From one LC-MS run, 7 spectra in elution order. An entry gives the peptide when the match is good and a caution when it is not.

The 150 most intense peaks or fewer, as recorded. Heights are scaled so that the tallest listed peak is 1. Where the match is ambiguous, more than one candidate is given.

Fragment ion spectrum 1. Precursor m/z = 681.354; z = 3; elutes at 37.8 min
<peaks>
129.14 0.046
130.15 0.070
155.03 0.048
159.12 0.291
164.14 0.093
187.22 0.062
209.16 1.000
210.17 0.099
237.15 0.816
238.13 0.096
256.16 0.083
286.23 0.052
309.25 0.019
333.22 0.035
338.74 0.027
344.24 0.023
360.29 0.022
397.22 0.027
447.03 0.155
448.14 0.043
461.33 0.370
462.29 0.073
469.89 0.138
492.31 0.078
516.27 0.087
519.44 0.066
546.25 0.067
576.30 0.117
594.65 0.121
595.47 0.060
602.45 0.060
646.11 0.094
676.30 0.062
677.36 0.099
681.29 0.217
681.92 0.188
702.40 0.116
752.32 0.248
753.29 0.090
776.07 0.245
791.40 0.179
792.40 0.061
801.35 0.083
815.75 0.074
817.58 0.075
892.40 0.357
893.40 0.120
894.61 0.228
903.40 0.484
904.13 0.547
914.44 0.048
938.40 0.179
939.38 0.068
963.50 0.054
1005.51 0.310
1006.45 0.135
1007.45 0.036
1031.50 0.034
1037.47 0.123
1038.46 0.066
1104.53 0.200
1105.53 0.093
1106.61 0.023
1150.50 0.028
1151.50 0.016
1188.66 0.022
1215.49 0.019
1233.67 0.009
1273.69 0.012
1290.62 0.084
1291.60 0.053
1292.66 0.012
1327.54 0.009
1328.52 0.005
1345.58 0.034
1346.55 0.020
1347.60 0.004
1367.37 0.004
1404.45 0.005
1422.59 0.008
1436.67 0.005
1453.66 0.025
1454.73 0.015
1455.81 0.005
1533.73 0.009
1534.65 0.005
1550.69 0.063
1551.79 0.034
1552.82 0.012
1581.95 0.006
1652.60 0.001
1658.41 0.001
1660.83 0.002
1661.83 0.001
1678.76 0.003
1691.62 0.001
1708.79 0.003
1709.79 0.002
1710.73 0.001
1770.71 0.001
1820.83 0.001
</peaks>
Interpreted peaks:
m/z 360.29: y3 +GRK
m/z 461.33: y4 +T
m/z 576.30: y5 +N(deam)
m/z 677.36: y6 +T
m/z 791.40: y7 +N
m/z 892.40: y8 +T
m/z 447.03: y8++
m/z 1005.51: y9 +I
m/z 1104.53: y10 +V
m/z 1290.62: y11 +W
m/z 646.11: y11++
m/z 1453.66: y12 +Y
m/z 1550.69: y13 +P
m/z 776.07: y13++
m/z 903.40: y16++ +PGT
m/z 237.15: b2 +HV
m/z 492.31: b5 +PGT
m/z 752.32: b7 +PY
m/z 938.40: b8 +W
m/z 469.89: b8++
m/z 1037.47: b9 +V
m/z 519.44: b9++
m/z 1150.50: b10 +I
m/z 129.14: y1-H2O
m/z 130.15: y1-NH3
m/z 817.58: y14-H2O++
m/z 894.61: y16-H2O++
m/z 209.16: a2
m/z 159.12: immonium W
m/z 462.29: y4 iso1
m/z 753.29: b7 iso1
m/z 792.40: y7 iso1
m/z 893.40: y8 iso1
m/z 939.38: b8 iso1
m/z 1006.45: y9 iso1
m/z 1038.46: b9 iso1
m/z 1105.53: y10 iso1
m/z 1151.50: b10 iso1
m/z 1291.60: y11 iso1
m/z 1454.73: y12 iso1
m/z 1551.79: y13 iso1
Possible peptides:
  HVPGTPYWVITNTN(deam)TGRK | 90%
Chemical formula: C92H140N26O27
Cleavages seen: 12 of 17

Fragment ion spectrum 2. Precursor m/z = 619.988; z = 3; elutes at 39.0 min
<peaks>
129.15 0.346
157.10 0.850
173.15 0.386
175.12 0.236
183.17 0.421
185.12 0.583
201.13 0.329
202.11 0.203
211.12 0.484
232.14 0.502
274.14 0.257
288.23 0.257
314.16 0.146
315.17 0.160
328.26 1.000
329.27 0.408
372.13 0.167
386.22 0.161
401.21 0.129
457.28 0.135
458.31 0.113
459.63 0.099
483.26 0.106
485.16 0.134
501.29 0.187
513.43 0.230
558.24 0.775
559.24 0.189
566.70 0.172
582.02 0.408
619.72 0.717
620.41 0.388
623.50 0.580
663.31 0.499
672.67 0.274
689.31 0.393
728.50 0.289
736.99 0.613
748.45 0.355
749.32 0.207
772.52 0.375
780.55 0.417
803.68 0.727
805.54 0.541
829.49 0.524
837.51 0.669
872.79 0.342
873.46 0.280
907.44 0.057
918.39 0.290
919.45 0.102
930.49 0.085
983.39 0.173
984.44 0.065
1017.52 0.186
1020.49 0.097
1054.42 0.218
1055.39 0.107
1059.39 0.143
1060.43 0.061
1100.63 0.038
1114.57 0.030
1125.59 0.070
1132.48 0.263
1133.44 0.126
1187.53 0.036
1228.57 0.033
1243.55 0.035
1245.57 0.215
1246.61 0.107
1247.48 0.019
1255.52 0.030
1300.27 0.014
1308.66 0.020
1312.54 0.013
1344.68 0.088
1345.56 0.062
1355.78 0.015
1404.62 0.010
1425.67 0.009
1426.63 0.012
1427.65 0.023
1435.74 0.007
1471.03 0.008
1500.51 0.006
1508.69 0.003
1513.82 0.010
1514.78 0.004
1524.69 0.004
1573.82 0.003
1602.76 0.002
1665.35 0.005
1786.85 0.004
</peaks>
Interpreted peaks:
m/z 175.12: y1 +R
m/z 232.14: y2 +G
m/z 558.24: y5 +PNN(deam)
m/z 689.31: y6 +M
m/z 918.39: y8 +TK
m/z 459.63: y8++
m/z 1017.52: y9 +V
m/z 1132.48: y10 +D
m/z 566.70: y10++
m/z 1245.57: y11 +I
m/z 623.50: y11++
m/z 1344.68: y12 +V
m/z 672.67: y12++
m/z 736.99: y13++ +Q
m/z 772.52: y14++ +A
m/z 829.49: y15++ +N
m/z 872.79: y16++ +S
m/z 201.13: b2 +LS
m/z 315.17: b3 +N
m/z 386.22: b4 +A
m/z 157.10: y1-H2O
m/z 1114.57: y10-H2O
m/z 1228.57: y11-NH3
m/z 183.17: b2-H2O
m/z 173.15: a2
m/z 559.24: y5 iso1
m/z 919.45: y8 iso1
m/z 1133.44: y10 iso1
m/z 1246.61: y11 iso1
m/z 1345.56: y12 iso1
Possible peptides:
  LSNAQVIDVTKMPNN(deam)GR | 95%
  LSNAQVIDVTKMPN(deam)NGR | 5%
Chemical formula: C77H132N24O27S
Cleavages seen: 13 of 16

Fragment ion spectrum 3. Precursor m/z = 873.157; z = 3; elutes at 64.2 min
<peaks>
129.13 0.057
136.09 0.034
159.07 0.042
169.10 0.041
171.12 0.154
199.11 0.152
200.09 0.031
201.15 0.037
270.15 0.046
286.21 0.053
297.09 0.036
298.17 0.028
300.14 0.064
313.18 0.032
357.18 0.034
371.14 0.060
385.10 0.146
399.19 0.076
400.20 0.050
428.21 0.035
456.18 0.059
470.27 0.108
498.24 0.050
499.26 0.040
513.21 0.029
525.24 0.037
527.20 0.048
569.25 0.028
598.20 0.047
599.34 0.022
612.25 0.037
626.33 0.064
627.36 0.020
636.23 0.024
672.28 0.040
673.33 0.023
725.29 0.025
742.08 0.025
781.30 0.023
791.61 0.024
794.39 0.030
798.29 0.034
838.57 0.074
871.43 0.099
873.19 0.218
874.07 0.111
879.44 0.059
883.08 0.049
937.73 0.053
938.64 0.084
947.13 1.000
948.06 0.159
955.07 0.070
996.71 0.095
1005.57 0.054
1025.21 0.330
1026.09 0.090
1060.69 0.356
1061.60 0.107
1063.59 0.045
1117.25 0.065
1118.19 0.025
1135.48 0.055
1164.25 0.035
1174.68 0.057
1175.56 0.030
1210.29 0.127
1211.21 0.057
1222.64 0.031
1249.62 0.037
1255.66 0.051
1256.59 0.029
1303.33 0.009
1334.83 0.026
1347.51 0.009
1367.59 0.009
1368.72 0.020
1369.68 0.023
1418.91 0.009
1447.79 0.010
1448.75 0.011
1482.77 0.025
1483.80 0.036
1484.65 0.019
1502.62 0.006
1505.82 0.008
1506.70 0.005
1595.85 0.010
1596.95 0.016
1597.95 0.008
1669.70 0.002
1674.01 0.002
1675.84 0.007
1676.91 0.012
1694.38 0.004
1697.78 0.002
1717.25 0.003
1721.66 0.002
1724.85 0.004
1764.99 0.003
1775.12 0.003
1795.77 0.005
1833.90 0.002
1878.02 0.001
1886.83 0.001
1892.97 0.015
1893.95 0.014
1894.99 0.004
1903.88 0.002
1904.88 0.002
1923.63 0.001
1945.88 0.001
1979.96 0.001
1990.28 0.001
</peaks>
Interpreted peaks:
m/z 672.28: y6
m/z 1255.66: y11
m/z 1368.72: y12 +I
m/z 1482.77: y13 +N
m/z 742.08: y13++
m/z 1595.85: y14 +I
m/z 947.13: y17++ +PAQ(deam)
m/z 996.71: y18++ +V
m/z 1025.21: y19++ +G
m/z 1060.69: y20++ +A
m/z 1117.25: y21++ +I
m/z 1174.68: y22++ +D
m/z 1210.29: y23++ +A
m/z 199.11: b2 +VV
m/z 270.15: b3 +A
m/z 385.10: b4 +D
m/z 498.24: b5 +I
m/z 569.25: b6 +A
m/z 626.33: b7 +G
m/z 725.29: b8 +V
m/z 1135.48: b12
m/z 1249.62: b13 +N
m/z 129.13: y1-H2O
m/z 201.15: y2-NH3
m/z 428.21: y4-H2O
m/z 1005.57: b11-NH3
m/z 171.12: a2
m/z 357.18: a4
m/z 470.27: a5
m/z 627.36: b7 iso1
m/z 1256.59: y11 iso1
Possible peptides:
  VVADIAGVPAQ(deam)INIAEVRKPELDAK | 70%
  VVADIAGVPAQIN(deam)IAEVRKPELDAK | 25%

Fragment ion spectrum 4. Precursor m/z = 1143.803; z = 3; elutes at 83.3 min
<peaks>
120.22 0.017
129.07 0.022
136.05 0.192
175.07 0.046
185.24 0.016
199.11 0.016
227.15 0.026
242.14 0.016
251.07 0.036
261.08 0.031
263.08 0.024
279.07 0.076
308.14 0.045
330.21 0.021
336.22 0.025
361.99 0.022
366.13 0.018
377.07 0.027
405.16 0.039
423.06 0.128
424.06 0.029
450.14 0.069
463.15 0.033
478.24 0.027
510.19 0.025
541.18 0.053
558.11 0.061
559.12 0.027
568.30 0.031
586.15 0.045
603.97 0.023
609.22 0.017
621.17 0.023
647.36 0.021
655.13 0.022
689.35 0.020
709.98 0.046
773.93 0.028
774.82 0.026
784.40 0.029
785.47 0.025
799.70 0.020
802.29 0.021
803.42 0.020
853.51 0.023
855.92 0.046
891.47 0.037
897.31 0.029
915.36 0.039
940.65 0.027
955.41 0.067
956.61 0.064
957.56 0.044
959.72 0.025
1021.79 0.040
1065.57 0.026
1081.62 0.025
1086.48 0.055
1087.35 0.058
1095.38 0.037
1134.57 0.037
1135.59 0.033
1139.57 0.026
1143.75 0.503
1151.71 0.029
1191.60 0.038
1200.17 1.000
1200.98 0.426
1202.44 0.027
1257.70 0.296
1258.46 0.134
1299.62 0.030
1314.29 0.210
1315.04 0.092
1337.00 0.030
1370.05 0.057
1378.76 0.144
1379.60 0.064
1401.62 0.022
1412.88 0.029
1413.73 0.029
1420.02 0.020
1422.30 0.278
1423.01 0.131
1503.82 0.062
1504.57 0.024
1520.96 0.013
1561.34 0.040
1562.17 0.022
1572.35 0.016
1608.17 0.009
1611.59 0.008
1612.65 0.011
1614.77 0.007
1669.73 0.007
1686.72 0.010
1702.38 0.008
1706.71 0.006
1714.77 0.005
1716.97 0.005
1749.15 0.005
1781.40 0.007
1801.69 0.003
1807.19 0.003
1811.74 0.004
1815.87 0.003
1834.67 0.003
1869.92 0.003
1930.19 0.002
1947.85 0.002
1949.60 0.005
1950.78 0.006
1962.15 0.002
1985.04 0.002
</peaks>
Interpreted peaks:
m/z 450.14: y3 +QFR
m/z 955.41: y7
m/z 478.24: y7++
m/z 709.98: y11++
m/z 855.92: y13++ +YE
m/z 891.47: y14++ +A
m/z 1151.71: y18++
m/z 1200.17: y19++ +P
m/z 1257.70: y20++ +D
m/z 1314.29: y21++ +L
m/z 1378.76: y22++ +E
m/z 802.29: b7
m/z 915.36: b8 +L
m/z 1401.62: y11-NH3
m/z 655.13: b6-H2O
m/z 897.31: b8-H2O
m/z 136.05: immonium Y
Possible peptides:
  SSYDYGELDPEMEMAYEGQYDAYRDQFR isolated at M+1 | 85%
Chemical formula: C149H206N36O54S2
Cleavages seen: 10 of 27
From protein: A-kinase anchor protein 8-like (Akap8l, Q9R0L7)

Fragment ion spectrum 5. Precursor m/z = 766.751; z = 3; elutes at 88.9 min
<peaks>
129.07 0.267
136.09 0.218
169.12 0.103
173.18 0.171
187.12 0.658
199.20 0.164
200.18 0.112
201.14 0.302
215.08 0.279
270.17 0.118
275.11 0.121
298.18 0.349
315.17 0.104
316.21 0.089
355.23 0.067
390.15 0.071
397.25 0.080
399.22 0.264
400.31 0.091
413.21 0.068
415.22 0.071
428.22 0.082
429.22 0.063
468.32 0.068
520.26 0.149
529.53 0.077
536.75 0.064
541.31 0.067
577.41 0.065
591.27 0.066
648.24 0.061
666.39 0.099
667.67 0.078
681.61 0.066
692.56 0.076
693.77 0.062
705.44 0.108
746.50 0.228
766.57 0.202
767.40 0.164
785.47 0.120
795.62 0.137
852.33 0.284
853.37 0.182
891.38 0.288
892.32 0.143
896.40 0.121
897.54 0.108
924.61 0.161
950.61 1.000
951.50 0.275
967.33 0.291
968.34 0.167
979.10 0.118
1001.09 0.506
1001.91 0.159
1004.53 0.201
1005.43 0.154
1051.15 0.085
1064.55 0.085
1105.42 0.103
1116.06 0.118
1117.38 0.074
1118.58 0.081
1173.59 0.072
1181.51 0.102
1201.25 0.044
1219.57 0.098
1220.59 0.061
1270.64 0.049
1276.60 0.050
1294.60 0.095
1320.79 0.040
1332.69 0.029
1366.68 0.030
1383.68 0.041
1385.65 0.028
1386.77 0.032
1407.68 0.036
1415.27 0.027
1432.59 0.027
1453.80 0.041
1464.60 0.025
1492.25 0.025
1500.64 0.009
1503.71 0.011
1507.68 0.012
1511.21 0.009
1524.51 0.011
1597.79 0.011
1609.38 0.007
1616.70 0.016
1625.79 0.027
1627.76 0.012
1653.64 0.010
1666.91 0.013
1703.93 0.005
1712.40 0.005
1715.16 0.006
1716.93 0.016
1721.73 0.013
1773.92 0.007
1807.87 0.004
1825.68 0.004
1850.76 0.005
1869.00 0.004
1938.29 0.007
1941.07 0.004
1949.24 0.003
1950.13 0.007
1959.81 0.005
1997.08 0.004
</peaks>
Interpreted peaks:
m/z 275.11: y2 +KK
m/z 1004.53: y9
m/z 1703.93: y15
m/z 852.33: y15++
m/z 950.61: y17++ +PV
m/z 1001.09: y18++ +T
m/z 667.67: y18+++
m/z 199.20: b2 +(fo)-GL
m/z 298.18: b3 +V
m/z 399.22: b4 +T
m/z 1294.60: b12
m/z 1407.68: b13 +L
m/z 1666.91: b16 +GMA
m/z 129.07: y1-H2O
m/z 577.41: b6-H2O
m/z 1276.60: b12-H2O
m/z 270.17: a3
m/z 468.32: a5
m/z 891.38: y8 or b17++
m/z 400.31: b4 iso1
m/z 1005.43: y9 iso1
Possible peptides:
  (fo)-GLVTPVLRDVDTLGMADIEKK | 85%
Chemical formula: C100H172N26O33S
Cleavages seen: 8 of 20

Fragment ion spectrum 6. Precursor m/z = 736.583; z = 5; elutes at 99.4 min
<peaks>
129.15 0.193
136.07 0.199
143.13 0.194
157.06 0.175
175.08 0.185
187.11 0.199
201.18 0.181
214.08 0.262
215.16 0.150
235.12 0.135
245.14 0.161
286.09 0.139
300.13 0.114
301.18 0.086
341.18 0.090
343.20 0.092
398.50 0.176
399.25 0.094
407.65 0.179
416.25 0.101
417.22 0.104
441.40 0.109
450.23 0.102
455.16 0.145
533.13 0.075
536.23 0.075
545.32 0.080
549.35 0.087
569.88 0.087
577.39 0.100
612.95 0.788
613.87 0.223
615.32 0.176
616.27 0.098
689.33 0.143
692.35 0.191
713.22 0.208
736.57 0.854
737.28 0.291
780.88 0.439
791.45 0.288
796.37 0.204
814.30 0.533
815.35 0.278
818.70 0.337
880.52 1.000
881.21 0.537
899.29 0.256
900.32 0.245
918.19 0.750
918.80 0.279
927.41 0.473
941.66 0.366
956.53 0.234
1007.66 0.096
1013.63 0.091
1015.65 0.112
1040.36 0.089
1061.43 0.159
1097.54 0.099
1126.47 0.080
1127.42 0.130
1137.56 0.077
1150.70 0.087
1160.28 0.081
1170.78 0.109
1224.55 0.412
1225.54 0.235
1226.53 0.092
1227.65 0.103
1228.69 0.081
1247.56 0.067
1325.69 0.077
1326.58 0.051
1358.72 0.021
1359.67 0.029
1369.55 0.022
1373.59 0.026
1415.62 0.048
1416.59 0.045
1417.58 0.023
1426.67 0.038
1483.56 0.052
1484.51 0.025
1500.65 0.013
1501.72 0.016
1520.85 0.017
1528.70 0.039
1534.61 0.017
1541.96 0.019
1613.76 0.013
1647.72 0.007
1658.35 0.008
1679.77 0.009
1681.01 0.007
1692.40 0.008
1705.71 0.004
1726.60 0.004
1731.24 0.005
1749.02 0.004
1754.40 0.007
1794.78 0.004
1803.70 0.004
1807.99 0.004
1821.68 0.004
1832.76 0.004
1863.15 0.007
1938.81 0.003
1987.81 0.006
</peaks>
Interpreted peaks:
m/z 175.08: y1 +R
m/z 416.25: y3 +QL
m/z 545.32: y4 +E
m/z 692.35: y5 +F
m/z 536.23: y9++
m/z 1127.42: y10 +G
m/z 1224.55: y11 +P
m/z 612.95: y11++
m/z 689.33: y18+++
m/z 1170.78: y21++ +SGM
m/z 780.88: y21+++
m/z 818.70: y22+++ +L
m/z 880.52: y24+++ +GE
m/z 918.19: y25+++ +I
m/z 187.11: b2 +VS
m/z 343.20: b3 +R
m/z 300.13: b6++ +PSA
m/z 713.22: b7 +D
m/z 814.30: b8 +T
m/z 407.65: b8++
m/z 927.41: b9 +I
m/z 1040.36: b10 +I
m/z 1097.54: b11 +G
m/z 549.35: b11++
m/z 1426.67: b14 +ELS
m/z 157.06: y1-H2O
m/z 796.37: b8-H2O
m/z 1150.70: b22-H2O++
m/z 815.35: b8 iso1
m/z 1225.54: y11 iso1
Possible peptides:
  VSRPSADTIIGELSGMAK(ac)DFLSHPGGIAHFEQLR | 80%

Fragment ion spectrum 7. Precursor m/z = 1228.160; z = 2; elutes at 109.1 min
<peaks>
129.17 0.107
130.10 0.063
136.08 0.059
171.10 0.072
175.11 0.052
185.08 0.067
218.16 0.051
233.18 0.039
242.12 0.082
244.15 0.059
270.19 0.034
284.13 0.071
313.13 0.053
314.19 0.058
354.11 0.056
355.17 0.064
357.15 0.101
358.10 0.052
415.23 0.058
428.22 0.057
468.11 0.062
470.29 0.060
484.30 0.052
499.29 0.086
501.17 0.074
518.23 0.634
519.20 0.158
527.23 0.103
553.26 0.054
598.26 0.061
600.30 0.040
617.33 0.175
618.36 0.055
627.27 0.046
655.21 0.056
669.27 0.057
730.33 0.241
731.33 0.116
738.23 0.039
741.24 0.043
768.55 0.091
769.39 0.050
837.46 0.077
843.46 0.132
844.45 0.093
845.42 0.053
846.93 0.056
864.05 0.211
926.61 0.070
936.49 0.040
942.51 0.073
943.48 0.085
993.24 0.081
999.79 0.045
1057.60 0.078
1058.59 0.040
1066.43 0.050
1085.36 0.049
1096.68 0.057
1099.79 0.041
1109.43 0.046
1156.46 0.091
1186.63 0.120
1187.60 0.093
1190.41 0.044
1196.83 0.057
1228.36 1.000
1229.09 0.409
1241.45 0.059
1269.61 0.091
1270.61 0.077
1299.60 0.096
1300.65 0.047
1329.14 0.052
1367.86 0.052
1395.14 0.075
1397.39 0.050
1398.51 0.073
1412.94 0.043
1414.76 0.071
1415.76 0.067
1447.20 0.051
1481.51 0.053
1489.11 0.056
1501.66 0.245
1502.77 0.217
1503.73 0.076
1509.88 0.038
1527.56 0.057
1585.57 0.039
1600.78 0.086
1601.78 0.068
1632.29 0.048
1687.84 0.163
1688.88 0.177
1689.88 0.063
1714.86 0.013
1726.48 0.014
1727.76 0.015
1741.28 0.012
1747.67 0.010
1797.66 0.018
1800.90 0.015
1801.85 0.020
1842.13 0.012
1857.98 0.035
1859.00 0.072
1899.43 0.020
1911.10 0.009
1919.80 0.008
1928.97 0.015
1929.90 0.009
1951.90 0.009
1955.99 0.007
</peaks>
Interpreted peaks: no ion series assigned
Possible peptides: none found

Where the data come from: Protease: trypsin. These are HCD spectra acquired on Orbitrap Fusion. The fragment scans are low resolution (about ±0.5 m/z).